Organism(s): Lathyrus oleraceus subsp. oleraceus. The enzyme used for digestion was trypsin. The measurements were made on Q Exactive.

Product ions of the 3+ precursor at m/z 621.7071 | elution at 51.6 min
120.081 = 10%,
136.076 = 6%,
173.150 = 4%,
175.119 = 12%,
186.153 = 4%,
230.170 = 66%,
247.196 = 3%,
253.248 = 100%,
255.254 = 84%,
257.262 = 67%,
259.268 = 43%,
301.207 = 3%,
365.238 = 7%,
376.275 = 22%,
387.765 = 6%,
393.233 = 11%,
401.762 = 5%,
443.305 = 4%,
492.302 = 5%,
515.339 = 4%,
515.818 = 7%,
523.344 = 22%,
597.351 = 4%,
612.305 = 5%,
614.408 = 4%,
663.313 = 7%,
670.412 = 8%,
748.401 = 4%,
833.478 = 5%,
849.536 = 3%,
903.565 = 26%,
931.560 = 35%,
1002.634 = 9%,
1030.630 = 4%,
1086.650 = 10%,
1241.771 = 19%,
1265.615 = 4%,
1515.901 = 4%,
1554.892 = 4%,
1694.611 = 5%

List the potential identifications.
[+229.1629]-K[+229.1629]TNEVYFFK[+229.1629]
Confidence: 0.99
Also possible: none

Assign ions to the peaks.
120.081 = Imm-F, 136.076 = Imm-Y, 230.170 = tag ion, 376.275 = y(1)+, 401.762 = b(3)++, 515.818 = b(5)++, 523.344 = y(2)+, 597.351 = b(6)++, 670.412 = y(3)+, 833.478 = y(4)+, 903.565 = a(4)+, 931.560 = b(4)+, 1002.634 = a(5)+, 1030.630 = b(5)+

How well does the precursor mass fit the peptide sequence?
Expected m/z 621.7043; deviation +4.5 ppm.

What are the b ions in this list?
b3, b4, b5 and b6.

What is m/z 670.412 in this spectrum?
m/z 670.412: y(3)+, the last 3 residues (FFK), charge 1+.